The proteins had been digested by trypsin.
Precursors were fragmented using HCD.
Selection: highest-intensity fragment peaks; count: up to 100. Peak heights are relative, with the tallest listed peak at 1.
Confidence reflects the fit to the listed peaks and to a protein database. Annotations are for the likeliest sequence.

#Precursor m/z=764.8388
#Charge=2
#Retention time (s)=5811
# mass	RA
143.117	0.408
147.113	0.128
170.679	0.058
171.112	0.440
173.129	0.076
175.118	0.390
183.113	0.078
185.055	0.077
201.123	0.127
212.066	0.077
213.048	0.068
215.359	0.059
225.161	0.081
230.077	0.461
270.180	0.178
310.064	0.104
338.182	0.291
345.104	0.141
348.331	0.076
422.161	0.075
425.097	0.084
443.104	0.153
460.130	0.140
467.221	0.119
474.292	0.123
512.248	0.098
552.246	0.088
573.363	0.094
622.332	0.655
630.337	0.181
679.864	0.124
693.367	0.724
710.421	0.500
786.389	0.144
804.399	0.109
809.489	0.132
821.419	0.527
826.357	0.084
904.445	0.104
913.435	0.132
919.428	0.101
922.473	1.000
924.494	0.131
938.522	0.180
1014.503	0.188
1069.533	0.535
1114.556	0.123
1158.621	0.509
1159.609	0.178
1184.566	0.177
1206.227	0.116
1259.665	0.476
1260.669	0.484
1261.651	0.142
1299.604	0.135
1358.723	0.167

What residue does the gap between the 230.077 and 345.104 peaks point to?
It works out to 115.027, which fits aspartate (D) (residue mass 115.027).

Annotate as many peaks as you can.
y1 +R 175.118 | y2 +Y 338.182 | y5 +GNL 622.332 | y6 +A 693.367 | y7 +Q 821.419 | y8 +T 922.473 | y9 +F 1069.533 | y10 +D 1184.566 | y11 +D 1299.604 | b2 +DN 230.077 | b3 +D 345.104 | b4 +D 460.130 | y7-NH3 804.399 | b2-H2O 212.066 | b2-NH3 213.048 | b4-NH3 443.104

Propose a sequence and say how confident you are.
DNDDFTQAGNLYR - very strong, 99%
Likely interfering peptide: GIVTGYEVHVDLVK, charge 2, m/z 764.92; its peaks: y1 147.113 | b2 171.112 | b3 270.180 | y4 474.292 | y5 573.363 | y6 710.421 | y7 809.489 | y10 1158.621 | y11 1259.665 | y12 1358.723